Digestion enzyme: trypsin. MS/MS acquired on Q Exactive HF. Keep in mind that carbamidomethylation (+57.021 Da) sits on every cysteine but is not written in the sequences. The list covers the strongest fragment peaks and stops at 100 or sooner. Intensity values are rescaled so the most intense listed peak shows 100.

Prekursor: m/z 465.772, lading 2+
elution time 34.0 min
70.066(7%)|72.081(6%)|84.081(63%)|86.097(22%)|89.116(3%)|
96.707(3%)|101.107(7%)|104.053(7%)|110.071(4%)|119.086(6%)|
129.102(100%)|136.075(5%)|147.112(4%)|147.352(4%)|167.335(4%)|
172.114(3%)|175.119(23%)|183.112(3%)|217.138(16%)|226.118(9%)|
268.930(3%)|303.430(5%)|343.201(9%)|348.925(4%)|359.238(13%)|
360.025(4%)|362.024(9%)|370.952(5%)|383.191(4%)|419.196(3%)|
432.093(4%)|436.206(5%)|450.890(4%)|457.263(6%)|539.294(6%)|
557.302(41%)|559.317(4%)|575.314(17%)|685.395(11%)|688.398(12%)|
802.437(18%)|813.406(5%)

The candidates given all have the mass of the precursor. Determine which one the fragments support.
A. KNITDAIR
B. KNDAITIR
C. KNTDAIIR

Choice A (KNITDAIR).

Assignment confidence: high
Marked peaks: imm(K-NH3) 84.081, y5-H2O 557.302, y1 175.119, imm(L/I) 86.097, y7 802.437, y5 575.314, y3 359.238, y6 688.398, b2-NH3 226.118, a1 101.107, precursor-NH3²⁺ 457.263